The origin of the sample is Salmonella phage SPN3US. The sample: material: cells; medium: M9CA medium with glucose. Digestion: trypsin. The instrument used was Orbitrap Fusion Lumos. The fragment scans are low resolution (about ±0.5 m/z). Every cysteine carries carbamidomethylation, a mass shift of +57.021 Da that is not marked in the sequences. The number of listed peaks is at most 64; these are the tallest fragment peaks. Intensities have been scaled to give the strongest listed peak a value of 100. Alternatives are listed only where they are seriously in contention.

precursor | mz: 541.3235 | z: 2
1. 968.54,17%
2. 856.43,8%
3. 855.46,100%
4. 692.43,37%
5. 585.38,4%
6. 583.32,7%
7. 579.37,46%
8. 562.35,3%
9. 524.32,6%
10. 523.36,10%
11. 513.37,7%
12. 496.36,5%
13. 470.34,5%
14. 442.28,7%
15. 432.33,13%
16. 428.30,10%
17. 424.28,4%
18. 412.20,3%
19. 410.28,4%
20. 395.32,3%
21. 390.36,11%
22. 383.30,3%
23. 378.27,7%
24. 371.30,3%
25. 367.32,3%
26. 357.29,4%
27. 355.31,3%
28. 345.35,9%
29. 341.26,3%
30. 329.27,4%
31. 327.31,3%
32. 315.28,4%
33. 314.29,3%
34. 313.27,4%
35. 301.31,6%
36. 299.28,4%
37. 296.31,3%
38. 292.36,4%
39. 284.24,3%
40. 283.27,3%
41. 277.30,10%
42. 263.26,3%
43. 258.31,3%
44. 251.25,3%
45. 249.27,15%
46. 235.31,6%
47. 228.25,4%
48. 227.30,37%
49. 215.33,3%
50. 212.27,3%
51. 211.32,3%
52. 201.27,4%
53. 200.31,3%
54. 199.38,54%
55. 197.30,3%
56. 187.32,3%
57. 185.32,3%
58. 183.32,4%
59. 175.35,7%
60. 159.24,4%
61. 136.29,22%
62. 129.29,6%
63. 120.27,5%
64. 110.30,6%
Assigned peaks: y1 +R at 175.35, y3 +GL at 345.35, y4 +S at 432.33, y5 +F at 579.37, y6 +L at 692.43, y7 +Y at 855.46, y7^2 at 428.30, y8 +L at 968.54, b2 +IL at 227.30, b3 +Y at 390.36, y3-H2O at 327.31, y5-NH3 at 562.35, a2 at 199.38, imm F at 120.27, imm Y at 136.29, y7 M+1 at 856.43
ID: ILYLFSGLR
Confidence: 99%
Not ruled out: none close
PTMs: none
Formula: C53H84N12O12
Calculated mass: 1080.6332 Da
Precursor error: -0.7 ppm
Intensity explained: 63%
Backbone bonds with an ion: 7 of 8
Protein match: Virion structural protein (SPN3US_0149, G5DEP2)
Position in protein: 140-148
Order not shown by the fragments: G7-L8